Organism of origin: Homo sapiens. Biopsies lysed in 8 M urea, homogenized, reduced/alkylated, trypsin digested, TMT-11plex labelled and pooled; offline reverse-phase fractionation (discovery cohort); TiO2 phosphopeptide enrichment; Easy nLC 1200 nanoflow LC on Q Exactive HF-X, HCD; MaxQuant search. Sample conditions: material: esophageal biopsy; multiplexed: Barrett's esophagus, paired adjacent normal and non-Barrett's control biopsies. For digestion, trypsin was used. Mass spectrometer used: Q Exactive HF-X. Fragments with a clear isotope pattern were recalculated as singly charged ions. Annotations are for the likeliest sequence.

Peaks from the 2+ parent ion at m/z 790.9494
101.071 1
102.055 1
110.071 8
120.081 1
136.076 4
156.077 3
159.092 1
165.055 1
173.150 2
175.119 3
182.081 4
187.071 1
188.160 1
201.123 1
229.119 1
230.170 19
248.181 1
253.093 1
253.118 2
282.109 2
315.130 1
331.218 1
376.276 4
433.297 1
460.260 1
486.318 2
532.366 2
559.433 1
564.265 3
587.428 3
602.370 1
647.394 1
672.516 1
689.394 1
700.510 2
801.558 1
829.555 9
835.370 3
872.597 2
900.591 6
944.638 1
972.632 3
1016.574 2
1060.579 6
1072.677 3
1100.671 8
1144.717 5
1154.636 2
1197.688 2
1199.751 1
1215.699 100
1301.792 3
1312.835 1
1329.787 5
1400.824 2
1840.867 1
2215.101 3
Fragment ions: 182.081 -> y1, 253.118 -> y2, 587.428 -> b1, 700.510 -> b2, 829.555 -> b3, 900.591 -> b4, 486.318 -> b5^2, 1100.671 -> b6, 1215.699 -> b7, 1197.688 -> b7-18, 559.433 -> a1, 672.516 -> a2, 801.558 -> a3, 872.597 -> a4, 1072.677 -> a6, 201.123 -> DI-28 internal, 229.119 -> DI internal, 102.055 -> immonium E, 136.076 -> immonium Y, 230.170 -> intact tag
Interpretation: (tmt)-K(tmt)LEAAEDIAY, probability 99%
Molecular formula: C66[13C]8H119N13[15N]2O22; Mass error: -1.3 ppm; Explained intensity: 67%; Cleavages seen: 9 of 9; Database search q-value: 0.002; From protein: Prohibitin 1 (PHB1, P35232); Location: 240-249; Organism: Homo sapiens; Cleavage: one end was not made by the enzyme